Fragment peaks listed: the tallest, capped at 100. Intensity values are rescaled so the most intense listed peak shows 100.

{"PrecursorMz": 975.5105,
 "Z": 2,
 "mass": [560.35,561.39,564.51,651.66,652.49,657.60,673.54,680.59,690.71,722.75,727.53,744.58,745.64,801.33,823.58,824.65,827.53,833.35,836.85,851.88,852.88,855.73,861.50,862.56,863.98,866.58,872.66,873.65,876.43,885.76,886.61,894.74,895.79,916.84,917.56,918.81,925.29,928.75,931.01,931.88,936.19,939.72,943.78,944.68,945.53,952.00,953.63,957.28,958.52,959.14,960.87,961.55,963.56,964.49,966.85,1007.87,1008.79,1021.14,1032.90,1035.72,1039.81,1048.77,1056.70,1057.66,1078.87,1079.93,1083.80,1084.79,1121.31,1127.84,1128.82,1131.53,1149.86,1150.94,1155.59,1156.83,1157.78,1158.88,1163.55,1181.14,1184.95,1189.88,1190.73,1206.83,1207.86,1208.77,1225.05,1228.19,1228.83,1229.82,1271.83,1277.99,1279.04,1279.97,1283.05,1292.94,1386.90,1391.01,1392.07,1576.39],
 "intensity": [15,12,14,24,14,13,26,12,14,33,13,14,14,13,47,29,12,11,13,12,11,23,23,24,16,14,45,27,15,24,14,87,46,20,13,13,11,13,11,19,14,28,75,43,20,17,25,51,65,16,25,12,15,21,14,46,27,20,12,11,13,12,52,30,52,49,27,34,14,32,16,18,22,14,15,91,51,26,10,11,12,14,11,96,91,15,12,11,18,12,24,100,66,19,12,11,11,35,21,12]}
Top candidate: M(ox)VQNAIAGAAIATASEFLR (99%)
Mods: oxidation on M1 | Formula: C84H140N24O27S | Calculated monoisotopic mass: 1949.0040 Da | Precursor error: +1.2 ppm | Backbone bonds with an ion: 11 of 18 | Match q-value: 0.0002 | Protein match: Uncharacterized protein (SELMODRAFT_141946, D8QWX3) | Position in protein: 126-144 | Taxon: Selaginella moellendorffii | Measured neutral mass: 1949.006 Da | Stretches of unproven order: M1-A5, E16-R19
Assignments: y4 (564.51) | y5 (651.66) | y6 (722.75) | y7 (823.58) | y8 (894.74) | y9 (1007.87) | y10 (1078.87) | y11 (1149.86) | y12 (1206.83) | y13 (1277.99) | y14 (1391.01) | b5 (560.35) | b6 (673.54) | b7 (744.58) | b9 (872.66) | b10 (943.78) | b11 (1056.70) | b12 (1127.84) | b13 (1228.83) | b15 (1386.90) | b7-NH3 (727.53) | b9-NH3 (855.73) | b11-NH3 (1039.81) | precursor-H2O^2+ (966.85) | y7 13C (824.65) | b9 13C (873.65) | y8 13C (895.79) | b10 13C (944.68) | y9 13C (1008.79) | b11 13C (1057.66) | b12 13C (1128.82) | y11 13C (1150.94) | y12 13C (1207.86) | b13 13C (1229.82) | y13 13C (1279.04) | y14 13C (1392.07)

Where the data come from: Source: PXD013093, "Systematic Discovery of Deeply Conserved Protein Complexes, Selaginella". The analysed material came from Selaginella moellendorffii. Sample details: run type: fraction series; material: green tissue; extract: native protein extract, size exclusion chromatography; fraction: SEC fraction 12. Protein digestion was performed with trypsin. The experiment used Orbitrap Fusion Lumos as its mass spectrometer. Low-resolution MS/MS; allow 0.5 m/z on fragment masses.